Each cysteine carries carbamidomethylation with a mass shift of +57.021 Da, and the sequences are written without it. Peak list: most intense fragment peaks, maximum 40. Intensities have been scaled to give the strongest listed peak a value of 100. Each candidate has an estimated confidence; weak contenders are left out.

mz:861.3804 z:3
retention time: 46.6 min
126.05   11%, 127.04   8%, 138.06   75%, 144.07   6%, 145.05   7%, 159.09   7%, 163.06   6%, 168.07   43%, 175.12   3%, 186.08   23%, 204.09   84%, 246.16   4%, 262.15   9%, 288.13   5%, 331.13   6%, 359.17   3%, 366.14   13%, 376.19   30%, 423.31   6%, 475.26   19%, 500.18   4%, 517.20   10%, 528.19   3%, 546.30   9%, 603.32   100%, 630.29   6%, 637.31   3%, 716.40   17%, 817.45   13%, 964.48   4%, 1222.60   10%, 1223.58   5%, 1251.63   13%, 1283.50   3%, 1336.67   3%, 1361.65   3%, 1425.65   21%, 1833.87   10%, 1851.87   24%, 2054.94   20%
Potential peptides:
- WTNDLGSN(HexNAc2Hex2)M(ox)TIGAVNSR (90%)
Modified residues: an N-glycan of composition HexNAc2Hex2 on N8 and oxidation on M9; Elemental formula: C104H168N26O48S; Explained intensity: 84%; Cleavages seen: 12 of 16; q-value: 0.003; Protein match: Avidin (AVD, P02701); Position in protein: 34-50; Stretches of unproven order: W1-T2, N3-D4, G6-N8
Peak assignments: HexNAc fragment oxonium (138.06), HexNAc fragment oxonium (144.07), immonium W (159.09), HexNAc-2H2O oxonium (168.07), y1 (175.12), HexNAc-H2O oxonium (186.08), HexNAc oxonium (204.09), y2 (262.15), b2 (288.13), int TND (331.13), y3-NH3 (359.17), HexHexNAc oxonium (366.14), y3 (376.19), y4 (475.26), b4-NH3 (500.18), b4 (517.20), Hex2HexNAc oxonium (528.19), y5 (546.30), y6 (603.32), b5 (630.29), y7 (716.40), y8 (817.45), y9 (964.48), y12 (1222.60), Y0 (1851.87), Y1 (2054.94)

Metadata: Species in the dataset: Homo sapiens and Mus musculus. The protease here was trypsin. Analysis was carried out on Q Exactive.